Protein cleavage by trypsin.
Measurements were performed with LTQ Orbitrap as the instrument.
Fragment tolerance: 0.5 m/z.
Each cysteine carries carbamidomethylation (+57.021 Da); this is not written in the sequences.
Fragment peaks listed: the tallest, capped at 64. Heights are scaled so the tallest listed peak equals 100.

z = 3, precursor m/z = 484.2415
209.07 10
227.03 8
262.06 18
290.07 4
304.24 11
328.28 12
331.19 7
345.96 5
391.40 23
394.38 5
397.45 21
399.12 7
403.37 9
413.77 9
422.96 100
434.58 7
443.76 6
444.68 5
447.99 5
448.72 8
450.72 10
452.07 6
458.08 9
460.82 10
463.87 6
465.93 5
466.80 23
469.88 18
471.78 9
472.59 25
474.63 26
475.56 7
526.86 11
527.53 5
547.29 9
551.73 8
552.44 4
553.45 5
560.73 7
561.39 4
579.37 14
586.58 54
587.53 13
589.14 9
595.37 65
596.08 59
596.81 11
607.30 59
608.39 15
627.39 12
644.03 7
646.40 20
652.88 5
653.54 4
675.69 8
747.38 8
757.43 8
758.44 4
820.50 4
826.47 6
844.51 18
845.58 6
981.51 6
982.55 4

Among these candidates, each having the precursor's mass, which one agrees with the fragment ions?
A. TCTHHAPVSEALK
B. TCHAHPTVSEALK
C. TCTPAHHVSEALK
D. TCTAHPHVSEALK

Pick B, TCHAHPTVSEALK. b and y ions that find a matching peak: 10 for A, 19 for B, 11 for C and 11 for D.

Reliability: almost certain
Interpreted peaks: y8(2+) at 422.96, y11(2+) at 595.37, b5 at 607.30, y11-18(2+) at 586.58, y11(3+) at 397.45, y6 at 646.40, y8 at 844.51, b2 at 262.06, b5 isotope at 608.39, b5(2+) at 304.24, y10(2+) at 526.86, y12(3+) at 450.72, b7(2+) at 403.37, y8-18(2+) at 413.77, y5 at 547.29, b10-18(2+) at 551.73, y7 at 747.38, b3 at 399.12, y3 at 331.19, b10(2+) at 560.73, y9 at 981.51, b8-18(2+) at 443.76, y8 isotope at 845.58, y8-18 at 826.47, b12(2+) at 652.88, y9 isotope at 982.55